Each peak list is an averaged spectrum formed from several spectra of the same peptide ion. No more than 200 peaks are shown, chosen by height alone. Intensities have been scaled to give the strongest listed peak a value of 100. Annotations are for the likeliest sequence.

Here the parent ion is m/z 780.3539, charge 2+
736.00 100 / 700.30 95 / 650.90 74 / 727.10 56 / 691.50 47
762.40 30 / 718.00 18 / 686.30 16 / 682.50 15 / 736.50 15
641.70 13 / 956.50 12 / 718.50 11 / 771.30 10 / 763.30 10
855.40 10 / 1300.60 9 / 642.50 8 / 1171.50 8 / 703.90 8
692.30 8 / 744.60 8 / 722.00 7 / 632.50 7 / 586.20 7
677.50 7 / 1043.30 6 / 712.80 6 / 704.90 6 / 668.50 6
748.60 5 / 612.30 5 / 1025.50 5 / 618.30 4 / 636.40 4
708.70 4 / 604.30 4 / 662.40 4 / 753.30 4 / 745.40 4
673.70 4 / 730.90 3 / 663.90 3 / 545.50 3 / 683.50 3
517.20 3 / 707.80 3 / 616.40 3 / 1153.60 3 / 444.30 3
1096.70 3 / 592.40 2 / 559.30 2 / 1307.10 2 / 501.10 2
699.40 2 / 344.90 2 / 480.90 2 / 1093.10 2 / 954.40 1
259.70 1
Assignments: 517.20 is y5; 604.30 is y6; 612.30 is b5; 855.40 is b7; 956.50 is b8; 1171.50 is b10; 1300.60 is b11; 700.30 is b12++; 736.00 is b13++; 1025.50 is b9-H2O; 1153.60 is b10-H2O; 691.50 is b12-H2O++; 771.30 is precursor-H2O++
Best match: M[Oxidation]LDHVDQTSQEVAA
Probability correct: 0.99
PTMs: oxidation on M1
Chemical formula: C63H102N18O26S
Theoretical neutral mass: 1558.6933 Da
Explained intensity: 43%
Protein match: BAG family molecular chaperone regulator 1A (bag101, O60125)
Residues the ladder does not order: M1-V5, D6-Q7

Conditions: The biological material was derived from Schizosaccharomyces pombe. Fragmentation = CID. The fragment scans are low resolution (about ±0.5 m/z).